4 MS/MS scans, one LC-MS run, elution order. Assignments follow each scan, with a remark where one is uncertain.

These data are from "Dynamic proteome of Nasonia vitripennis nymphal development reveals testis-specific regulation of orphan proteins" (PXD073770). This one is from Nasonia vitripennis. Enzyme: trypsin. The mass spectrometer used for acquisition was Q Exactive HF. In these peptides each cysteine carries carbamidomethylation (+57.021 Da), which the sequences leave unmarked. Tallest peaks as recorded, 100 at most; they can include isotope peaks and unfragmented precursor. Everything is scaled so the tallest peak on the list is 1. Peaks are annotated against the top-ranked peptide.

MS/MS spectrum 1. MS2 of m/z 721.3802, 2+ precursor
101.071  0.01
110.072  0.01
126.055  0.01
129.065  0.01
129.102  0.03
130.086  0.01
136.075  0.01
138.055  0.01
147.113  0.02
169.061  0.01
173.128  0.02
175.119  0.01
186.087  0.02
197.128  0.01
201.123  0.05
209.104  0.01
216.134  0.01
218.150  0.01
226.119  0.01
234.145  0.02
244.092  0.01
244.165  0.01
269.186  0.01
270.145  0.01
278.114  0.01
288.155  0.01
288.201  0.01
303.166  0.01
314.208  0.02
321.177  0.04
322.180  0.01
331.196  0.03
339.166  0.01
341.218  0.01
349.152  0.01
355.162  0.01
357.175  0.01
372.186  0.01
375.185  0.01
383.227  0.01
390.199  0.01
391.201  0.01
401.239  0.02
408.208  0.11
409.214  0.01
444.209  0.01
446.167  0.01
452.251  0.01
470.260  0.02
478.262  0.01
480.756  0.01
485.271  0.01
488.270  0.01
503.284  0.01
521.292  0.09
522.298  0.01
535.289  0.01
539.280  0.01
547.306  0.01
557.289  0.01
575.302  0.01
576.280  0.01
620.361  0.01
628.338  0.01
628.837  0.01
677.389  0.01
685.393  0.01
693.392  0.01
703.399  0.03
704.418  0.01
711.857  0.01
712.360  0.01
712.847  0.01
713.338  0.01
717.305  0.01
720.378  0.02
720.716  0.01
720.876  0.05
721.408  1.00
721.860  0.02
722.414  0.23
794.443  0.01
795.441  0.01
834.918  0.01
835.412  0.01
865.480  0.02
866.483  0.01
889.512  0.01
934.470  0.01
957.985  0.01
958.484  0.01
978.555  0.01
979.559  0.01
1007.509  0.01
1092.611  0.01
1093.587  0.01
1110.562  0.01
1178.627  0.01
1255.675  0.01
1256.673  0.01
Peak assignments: nothing assigned
Ranked matches: unidentified

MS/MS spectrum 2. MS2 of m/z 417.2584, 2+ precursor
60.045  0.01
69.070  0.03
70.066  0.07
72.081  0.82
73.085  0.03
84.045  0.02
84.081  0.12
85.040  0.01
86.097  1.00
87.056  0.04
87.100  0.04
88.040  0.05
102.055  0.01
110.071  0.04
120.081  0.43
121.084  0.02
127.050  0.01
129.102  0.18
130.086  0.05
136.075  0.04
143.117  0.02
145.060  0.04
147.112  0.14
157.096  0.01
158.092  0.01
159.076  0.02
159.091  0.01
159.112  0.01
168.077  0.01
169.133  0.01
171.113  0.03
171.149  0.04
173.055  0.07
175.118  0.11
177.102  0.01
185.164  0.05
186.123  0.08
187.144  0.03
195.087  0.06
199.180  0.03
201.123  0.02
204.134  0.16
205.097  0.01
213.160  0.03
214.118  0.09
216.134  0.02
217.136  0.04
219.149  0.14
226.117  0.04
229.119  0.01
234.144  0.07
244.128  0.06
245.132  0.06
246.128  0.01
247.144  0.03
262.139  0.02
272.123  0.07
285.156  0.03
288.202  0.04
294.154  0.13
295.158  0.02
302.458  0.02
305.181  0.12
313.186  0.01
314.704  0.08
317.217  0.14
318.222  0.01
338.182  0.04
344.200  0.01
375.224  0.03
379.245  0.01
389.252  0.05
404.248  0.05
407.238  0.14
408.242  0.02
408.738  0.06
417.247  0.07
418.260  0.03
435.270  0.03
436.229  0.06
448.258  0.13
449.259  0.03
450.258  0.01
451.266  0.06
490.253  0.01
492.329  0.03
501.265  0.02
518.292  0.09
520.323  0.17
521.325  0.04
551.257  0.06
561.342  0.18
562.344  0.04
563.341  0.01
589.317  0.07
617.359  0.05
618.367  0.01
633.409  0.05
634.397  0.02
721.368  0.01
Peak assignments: nothing assigned
Ranked matches: no reliable match

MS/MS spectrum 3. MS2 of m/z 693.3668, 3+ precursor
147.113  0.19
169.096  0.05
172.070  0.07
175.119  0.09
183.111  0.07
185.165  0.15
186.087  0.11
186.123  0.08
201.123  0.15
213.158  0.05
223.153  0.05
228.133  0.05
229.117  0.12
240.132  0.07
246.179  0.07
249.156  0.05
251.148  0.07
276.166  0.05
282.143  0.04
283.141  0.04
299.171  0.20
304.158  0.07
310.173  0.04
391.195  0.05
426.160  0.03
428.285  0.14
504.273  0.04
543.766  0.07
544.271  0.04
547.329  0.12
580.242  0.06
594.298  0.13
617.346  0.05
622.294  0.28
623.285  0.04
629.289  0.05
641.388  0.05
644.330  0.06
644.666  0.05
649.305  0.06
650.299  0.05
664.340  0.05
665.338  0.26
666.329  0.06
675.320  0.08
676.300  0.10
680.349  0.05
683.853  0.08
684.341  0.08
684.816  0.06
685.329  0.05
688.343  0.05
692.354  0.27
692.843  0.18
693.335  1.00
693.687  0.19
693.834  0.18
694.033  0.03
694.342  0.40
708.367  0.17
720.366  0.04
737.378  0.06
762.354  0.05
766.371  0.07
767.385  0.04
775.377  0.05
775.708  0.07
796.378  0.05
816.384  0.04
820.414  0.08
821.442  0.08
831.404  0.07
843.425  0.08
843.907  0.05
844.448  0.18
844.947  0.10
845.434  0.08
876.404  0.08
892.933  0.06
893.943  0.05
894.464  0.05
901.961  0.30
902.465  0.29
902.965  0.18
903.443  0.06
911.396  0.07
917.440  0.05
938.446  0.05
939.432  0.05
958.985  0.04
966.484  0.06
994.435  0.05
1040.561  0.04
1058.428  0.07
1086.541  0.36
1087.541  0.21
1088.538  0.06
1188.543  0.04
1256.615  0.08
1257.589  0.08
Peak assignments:
mz,ion
147.113,y1 +K
246.179,y2 +V
547.329,y5 +PGF
680.349,y12^2+
844.448,y15^2+ +TNL
901.961,y16^2+ +D
276.166,b2 +FK
391.195,b3 +D
766.371,b13^2+
843.425,b15^2+ +PG
966.484,b17^2+ +FV
683.853,b12-H2O^2+
684.341,b12-NH3^2+
844.947,y15^2+ M+1
902.465,y16^2+ M+1
902.965,y16^2+ M+2
Ranked matches:
  FKDTNLGRHDSLFPGFVK [toss-up]

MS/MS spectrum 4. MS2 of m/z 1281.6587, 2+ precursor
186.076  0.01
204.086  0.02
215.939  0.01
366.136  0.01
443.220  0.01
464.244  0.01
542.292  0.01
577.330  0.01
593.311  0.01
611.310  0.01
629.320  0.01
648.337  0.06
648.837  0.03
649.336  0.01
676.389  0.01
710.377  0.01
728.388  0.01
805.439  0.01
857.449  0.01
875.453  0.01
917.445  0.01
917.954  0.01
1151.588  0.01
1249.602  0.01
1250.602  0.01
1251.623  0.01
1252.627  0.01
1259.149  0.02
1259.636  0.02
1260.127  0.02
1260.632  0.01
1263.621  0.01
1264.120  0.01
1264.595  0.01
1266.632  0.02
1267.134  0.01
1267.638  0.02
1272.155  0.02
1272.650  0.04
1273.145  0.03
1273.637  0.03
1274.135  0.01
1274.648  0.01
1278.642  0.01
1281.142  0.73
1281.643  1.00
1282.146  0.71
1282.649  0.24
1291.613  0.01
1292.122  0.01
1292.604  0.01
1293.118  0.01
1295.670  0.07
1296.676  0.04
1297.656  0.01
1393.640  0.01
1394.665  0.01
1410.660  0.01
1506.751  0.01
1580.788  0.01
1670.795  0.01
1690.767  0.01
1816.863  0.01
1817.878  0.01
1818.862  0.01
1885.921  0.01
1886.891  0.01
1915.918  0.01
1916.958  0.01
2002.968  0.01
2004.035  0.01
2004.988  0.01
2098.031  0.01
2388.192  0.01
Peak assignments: nothing assigned
Ranked matches: unidentified